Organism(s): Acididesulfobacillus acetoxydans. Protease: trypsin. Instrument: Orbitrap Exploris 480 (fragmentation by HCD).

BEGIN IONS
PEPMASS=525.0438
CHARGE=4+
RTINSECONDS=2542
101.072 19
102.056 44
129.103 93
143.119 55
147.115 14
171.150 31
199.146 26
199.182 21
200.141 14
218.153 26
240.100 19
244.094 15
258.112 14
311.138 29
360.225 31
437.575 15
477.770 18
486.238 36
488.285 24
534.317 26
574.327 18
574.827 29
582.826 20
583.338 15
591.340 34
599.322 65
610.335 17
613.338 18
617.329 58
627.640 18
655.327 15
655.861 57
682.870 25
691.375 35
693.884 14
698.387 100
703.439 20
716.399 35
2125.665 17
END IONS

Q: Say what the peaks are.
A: 218.15 -> y2 +KA; 360.23 -> y4 +AA; 488.29 -> y5 +Q; 617.33 -> y6 +E; 716.40 -> y7 +V; 486.24 -> b4; 599.32 -> b5 +L; 698.39 -> b6 +V; 477.77 -> b8++ +KQ; 534.32 -> b9++ +L; 591.34 -> b10++ +N; 655.86 -> b11++ +E; 437.58 -> b11+++; 691.38 -> b12++ +A; 200.14 -> y2-H2O; 582.83 -> b10-NH3++; 682.87 -> b12-NH3++; 240.10 -> int EQ-H2O; 244.09 -> int NE; 258.11 -> int EQ; 101.07 -> imm Q; 102.06 -> imm E

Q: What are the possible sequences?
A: RVDDLVKQLNEAVEQAAKA, probability 99%

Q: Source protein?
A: Prismane_assoc: hybrid cluster protein-associated redox disulfide domain (DEACI_0214, A0A8S0WHT9), residues 50 to 68.

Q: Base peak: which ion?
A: That's b6 at m/z 698.387, in other words the first 6 residues (RVDDLV), charge 1+.

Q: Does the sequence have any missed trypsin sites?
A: Cleavage did not occur after R1, K7 and K18; the total is 3.

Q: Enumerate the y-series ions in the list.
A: y2, y4, y5, y6 and y7.